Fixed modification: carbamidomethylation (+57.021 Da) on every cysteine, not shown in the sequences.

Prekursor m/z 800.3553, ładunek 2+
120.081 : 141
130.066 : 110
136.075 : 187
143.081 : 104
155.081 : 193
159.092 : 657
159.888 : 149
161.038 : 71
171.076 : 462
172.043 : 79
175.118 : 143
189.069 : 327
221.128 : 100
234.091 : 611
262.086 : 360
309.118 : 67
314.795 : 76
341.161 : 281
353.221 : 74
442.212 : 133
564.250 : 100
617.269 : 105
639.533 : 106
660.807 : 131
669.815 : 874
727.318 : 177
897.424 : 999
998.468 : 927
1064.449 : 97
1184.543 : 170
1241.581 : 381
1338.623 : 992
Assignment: CTPGWTGLYCTQR - 99%
PTMs: only the fixed ones; Formula: C68H102N20O21S2; Calculated monoisotopic mass: 1598.6970 Da; Intensity explained: 77%; Cleavages seen: 8 of 12; Protein match: Multiple epidermal growth factor-like domains protein 10 (MEGF10, Q96KG7); Protein positions: 733-745; Taxon: Homo sapiens; Measured neutral mass: 1598.696 Da
Fragment assignments: [(136.075, "Imm-Y"), (155.081, "internal PG"), (159.092, "Imm-W"), (175.118, "y1"), (234.091, "a2"), (262.086, "b2"), (341.161, "internal PGW"), (564.250, "y4"), (660.807, "y11-H2O²⁺"), (669.815, "y11²⁺"), (727.318, "y5"), (897.424, "y7"), (998.468, "y8"), (1184.543, "y9"), (1241.581, "y10"), (1338.623, "y11")]

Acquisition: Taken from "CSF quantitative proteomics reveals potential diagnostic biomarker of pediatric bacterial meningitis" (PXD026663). The sample material stems from Homo sapiens. Sample conditions: material: cerebrospinal fluid. The proteins had been digested by trypsin. Which instrument? Q Exactive. Fragments with a clear isotope pattern were recalculated as singly charged ions.